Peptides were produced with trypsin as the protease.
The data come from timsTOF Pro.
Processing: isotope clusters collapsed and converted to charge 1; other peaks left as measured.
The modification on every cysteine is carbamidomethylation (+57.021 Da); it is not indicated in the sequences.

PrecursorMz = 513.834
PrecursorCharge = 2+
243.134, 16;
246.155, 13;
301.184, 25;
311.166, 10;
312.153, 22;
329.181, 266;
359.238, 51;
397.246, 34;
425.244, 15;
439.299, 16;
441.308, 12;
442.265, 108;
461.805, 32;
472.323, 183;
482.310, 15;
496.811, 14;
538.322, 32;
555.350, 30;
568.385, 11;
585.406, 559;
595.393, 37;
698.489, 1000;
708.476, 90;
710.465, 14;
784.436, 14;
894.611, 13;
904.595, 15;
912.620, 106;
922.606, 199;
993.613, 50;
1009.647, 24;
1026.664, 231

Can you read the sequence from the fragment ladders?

Precursor at m/z 513.834 and 2+, hence neutral mass 1025.653 Da.

y series, read from the C-terminus, starting from water plus a proton (19.018):
y2 246.155: +227.137 = tentatively A + R, or L/I + N, or Q + V, order unknown
y3 359.238: +113.083 = L/I
y4 472.323: +113.085 = L/I
y5 585.406: +113.083 = L/I
y6 698.489: +113.083 = L/I
y? 912.620: +214.131 = tentatively L/I + T, order unknown
From the last y ion up to MH+: 114.04 = N

b ladder, starting at 1.007 for a proton, read from the N-terminus:
b? 329.181: +328.174 = a gap that this step does not resolve
b? 442.265: +113.084 = L/I
b? 555.350: +113.085 = L/I

Result: N<214.131>LLLL<227.137>, incomplete where a mass is shown. Mass does not tell L from I, so L stands for either.

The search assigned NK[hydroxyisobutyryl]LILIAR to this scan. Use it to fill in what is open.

214.131 Da is K[hydroxyisobutyryl], whose residues add up to 214.132.
227.137 Da is AR, whose residues add up to 227.138.
The peptide's calculated mass is 1025.660 Da.

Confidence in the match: good, 90%
What each peak is:
- 698.489: y6
- 585.406: y5
- 329.181: b2
- 1026.664: prec
- 472.323: y4
- 442.265: b3
- 912.620: y7
- 359.238: y3
- 538.322: b4-NH3
- 555.350: b4
- 301.184: a2
- 312.153: b2-NH3
- 246.155: y2
- 441.308: internal K[hydroxyisobutyryl]LI
- 568.385: y5-NH3